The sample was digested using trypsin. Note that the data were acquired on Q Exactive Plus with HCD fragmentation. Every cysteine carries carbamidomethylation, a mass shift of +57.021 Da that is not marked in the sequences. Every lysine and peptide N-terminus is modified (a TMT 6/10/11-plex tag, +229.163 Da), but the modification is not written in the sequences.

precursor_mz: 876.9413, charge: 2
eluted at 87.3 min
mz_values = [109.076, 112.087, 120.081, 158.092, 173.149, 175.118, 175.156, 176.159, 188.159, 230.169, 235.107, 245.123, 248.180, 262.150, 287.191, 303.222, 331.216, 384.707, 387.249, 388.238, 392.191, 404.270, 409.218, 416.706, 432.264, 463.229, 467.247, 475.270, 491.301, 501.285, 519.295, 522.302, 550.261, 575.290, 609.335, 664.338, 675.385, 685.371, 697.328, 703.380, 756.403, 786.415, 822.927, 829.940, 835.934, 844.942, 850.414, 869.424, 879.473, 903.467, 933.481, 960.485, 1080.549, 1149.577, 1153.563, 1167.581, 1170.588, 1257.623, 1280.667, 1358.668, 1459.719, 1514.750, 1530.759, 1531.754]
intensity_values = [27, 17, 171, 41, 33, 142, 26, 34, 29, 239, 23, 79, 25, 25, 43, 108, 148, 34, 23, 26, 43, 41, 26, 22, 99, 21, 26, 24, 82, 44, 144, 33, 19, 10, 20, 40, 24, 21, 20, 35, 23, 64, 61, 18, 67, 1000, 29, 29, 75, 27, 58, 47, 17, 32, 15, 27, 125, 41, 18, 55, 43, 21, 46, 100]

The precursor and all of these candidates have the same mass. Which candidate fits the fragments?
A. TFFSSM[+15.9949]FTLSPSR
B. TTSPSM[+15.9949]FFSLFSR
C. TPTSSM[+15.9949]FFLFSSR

B, which is TTSPSM[+15.9949]FFSLFSR.

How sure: 99%
Identified fragments: y1 = 175.118; y2 = 262.150; y3 = 409.218; y4 = 522.302; y5 = 609.335; y6 = 756.403; y7 = 903.467; b1 = 331.216; b2 = 432.264; b3 = 519.295; b5 = 703.380; b6 = 850.414; y1-NH3 = 158.092; y2-NH3 = 245.123; y3-NH3 = 392.191; y10-CH4SO = 1170.588; y11-CH4SO = 1257.623; y12-CH4SO = 1358.668; b3-H2O = 501.285; b5-H2O = 685.371; b6-CH4SO = 786.415; b7-CH4SO = 933.481; b8-CH4SO = 1080.549; b9-CH4SO = 1167.581; b10-CH4SO = 1280.667; a1 = 303.222; a2 = 404.270; a3 = 491.301; a5 = 675.385; p-CH4SO(2+) = 844.942; R-NH3 immonium = 112.087; F immonium = 120.081; cleaved tag = 230.169